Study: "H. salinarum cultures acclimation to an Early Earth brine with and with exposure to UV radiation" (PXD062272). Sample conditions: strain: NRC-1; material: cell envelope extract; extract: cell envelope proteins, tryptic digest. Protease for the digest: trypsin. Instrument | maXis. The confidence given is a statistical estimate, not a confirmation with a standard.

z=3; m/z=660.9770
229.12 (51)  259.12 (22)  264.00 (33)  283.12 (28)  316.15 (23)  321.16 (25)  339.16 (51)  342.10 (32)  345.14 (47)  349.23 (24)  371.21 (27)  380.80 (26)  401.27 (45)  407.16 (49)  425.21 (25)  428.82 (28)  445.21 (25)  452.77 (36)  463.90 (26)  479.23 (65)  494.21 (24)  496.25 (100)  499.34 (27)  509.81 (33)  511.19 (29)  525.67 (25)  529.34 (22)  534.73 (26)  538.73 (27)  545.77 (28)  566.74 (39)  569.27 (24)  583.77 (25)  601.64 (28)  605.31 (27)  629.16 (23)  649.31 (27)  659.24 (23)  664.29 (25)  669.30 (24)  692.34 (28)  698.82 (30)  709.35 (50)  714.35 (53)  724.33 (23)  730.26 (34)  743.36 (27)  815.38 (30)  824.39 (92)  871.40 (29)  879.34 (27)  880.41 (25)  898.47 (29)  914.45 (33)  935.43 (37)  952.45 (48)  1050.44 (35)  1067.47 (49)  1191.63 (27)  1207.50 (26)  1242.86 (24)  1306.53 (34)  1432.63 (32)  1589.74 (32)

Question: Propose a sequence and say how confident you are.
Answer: WALVDETVDQDNVASYR
Certainty: secure
Could also be: none

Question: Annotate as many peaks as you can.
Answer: 316.15 (TVD internal), 321.16 (y2-NH3+), 371.21 (b3+), 425.21 (y3+), 479.23 (y4-NH3+), 496.25 (y4+), 583.77 (y10++), 692.34 (y6-NH3+), 698.82 (y12++), 709.35 (y6+), 714.35 (b6+), 815.38 (b7+), 824.39 (y7+), 914.45 (b8+), 935.43 (y8-NH3+), 952.45 (y8+), 1050.44 (y9-NH3+), 1067.47 (y9+)